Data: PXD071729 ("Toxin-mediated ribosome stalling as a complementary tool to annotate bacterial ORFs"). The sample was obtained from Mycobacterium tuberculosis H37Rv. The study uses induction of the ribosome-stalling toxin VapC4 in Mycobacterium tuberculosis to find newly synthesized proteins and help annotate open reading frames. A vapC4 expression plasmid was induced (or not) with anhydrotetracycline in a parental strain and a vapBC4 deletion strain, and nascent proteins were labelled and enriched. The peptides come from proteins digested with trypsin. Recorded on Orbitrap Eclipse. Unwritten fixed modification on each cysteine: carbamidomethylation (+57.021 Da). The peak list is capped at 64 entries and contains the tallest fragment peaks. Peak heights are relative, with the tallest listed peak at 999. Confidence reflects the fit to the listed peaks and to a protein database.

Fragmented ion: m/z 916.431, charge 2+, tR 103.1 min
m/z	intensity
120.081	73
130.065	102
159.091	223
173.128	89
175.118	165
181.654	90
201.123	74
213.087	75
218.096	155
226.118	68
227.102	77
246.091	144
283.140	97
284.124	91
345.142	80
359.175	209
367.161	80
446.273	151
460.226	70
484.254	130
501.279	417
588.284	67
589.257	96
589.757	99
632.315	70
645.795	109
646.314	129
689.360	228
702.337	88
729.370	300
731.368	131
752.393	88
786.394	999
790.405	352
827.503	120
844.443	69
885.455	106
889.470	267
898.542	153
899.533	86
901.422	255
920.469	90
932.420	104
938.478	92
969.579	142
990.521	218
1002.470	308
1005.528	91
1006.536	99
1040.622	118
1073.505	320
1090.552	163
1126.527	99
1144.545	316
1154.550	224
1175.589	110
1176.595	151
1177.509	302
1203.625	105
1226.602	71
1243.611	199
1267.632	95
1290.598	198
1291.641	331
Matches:
1. TGDSGFLSEGELFIM(+15.99)GR	90%
Theoretical neutral mass: 1830.8458 Da; Protein match: Putative fatty-acid--CoA ligase fadD25 (fadD25, P9WQ45); Location: 448-464; Organism: Mycobacterium tuberculosis; Residues whose order the peaks leave open: T1-F6, S8-E9, G10-G16
Labelled peaks:
ion	m/z
y_1	175.12
y_8	938.48
y_10	1154.55
y_11	1267.63
y_8-H2O	920.47
y_10-CH4SO	1090.55
imm F	120.08
Further peaks fit a co-eluting peptide: NMITGAAQM(+15.99)DGAILVVAATDGPMPQTR/3 at m/z 915.78, with b_2 246.09, b_3 359.18, b_4 460.23, y_4 501.28, b_6 588.28, y_5 632.32, y_6 729.37, y_7 786.39, y_8 901.42, y_9 1002.47, y_10 1073.51, y_11 1144.55, y_12 1243.61